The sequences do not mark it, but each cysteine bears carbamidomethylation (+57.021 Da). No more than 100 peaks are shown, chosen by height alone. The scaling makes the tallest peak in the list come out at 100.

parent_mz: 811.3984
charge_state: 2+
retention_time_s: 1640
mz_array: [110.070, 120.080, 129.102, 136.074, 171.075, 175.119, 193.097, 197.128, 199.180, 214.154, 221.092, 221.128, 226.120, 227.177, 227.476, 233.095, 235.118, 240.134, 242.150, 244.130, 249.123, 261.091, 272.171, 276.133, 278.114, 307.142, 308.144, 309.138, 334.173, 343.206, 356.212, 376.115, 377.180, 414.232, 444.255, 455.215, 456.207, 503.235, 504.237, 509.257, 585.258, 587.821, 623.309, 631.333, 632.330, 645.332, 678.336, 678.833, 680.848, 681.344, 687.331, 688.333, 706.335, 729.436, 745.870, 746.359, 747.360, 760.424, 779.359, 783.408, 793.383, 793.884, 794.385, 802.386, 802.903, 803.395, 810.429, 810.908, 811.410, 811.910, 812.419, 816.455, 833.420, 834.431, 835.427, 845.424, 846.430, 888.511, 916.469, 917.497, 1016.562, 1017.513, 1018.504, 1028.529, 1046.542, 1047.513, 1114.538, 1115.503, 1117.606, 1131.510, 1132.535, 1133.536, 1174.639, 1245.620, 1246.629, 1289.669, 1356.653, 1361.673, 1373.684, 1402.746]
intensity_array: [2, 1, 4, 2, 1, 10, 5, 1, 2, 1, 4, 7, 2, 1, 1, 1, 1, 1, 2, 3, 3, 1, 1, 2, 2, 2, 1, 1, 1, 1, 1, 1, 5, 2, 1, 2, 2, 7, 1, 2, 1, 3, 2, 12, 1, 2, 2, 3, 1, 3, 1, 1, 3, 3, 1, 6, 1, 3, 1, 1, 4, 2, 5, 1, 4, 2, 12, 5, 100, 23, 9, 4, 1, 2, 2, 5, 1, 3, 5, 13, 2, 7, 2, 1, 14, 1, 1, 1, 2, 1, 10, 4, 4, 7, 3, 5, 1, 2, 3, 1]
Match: TFQLDTAVDKPCAR - almost certain, 99%
PTMs: only the fixed ones
Chemical formula: C69H112N20O23S
Calculated monoisotopic mass: 1620.7930 Da
Intensity explained: 30%
Cleavages seen: 10 of 13
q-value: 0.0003
Source protein: Laminin subunit alpha-5 (LAMA5, A0A3Q1MA79)
Fragment annotation: 631.333 y5 | 1132.535 y10 | 175.119 y1 | 1245.620 y11 | 221.128 a2 | 1017.513 y9 | 503.235 y4 | 746.359 y6 | 916.469 y8 | 377.180 b3 | 845.424 y7 | 1133.536 y10 iso1 | 249.123 b2 | 706.335 b6 | 1246.629 y11 iso1 | 1373.684 y12 | 678.833 y12-NH3(2+) | 244.130 internal DK | 242.150 internal QL | 623.309 y11(2+) | 678.336 y12-H2O(2+) | 414.232 internal AVDK | 276.133 internal FQ | 509.257 y9(2+) | 846.430 y7 iso1 | 747.360 y6 iso1 | 688.333 b6-H2O | 1356.653 y12-NH3 | 504.237 y4 iso1 | 214.154 internal QL-CO | 802.386 precursor-H2O(2+) | 1114.538 y10-H2O | 1115.503 y10-NH3 | 687.331 y12(2+) | 120.080 imm(F)
Likely co-fragmented peptide: GYLDKETSTALTAPR, charge 2, m/z 811.92; its peaks: 221.092 b2 | 272.171 y2 | 334.173 b3 | 343.206 y3 | 444.255 y4 | 816.455 y8 | 917.497 y9 | 1046.542 y10 | 1174.639 y11 | 1289.669 y12 | 1402.746 y13

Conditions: The biological source of the sample is Bos taurus. Experimental condition: strain: Holstein; material: rumen epithelium. Peptides were generated by digestion with trypsin. Spectra were acquired by HCD fragmentation; the instrument was Q Exactive HF.